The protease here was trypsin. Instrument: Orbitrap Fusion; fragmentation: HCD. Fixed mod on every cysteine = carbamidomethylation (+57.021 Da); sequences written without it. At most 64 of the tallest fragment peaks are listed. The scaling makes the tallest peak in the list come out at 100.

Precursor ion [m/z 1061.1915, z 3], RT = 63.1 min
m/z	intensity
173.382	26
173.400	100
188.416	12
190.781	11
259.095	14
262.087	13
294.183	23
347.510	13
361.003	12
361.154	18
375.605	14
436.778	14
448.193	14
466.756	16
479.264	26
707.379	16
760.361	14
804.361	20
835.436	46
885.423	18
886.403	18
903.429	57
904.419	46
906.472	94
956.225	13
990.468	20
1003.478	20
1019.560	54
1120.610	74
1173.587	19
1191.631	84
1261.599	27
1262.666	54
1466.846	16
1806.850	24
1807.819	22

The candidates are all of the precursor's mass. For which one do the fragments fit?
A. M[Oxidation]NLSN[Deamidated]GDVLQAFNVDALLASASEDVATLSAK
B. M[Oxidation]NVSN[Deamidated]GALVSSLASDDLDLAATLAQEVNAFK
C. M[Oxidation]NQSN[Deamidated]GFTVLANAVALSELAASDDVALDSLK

Answer: B
b and y ions with a match: 1 for A, 16 for B and 1 for C.

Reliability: highly likely
What each peak is:
* 906.472 = y8
* 1191.631 = y11
* 1120.610 = y10
* 903.429 = b9
* 1262.666 = y12
* 1019.560 = y9
* 835.436 = y7
* 1261.599 = b13
* 479.264 = y4
* 294.183 = y2
* 804.361 = b8
* 990.468 = b10
* 885.423 = b9-H2O
* 886.403 = b9-NH3
* 361.154 = b3
* 707.379 = y6
* 448.193 = b4
* 262.087 = b2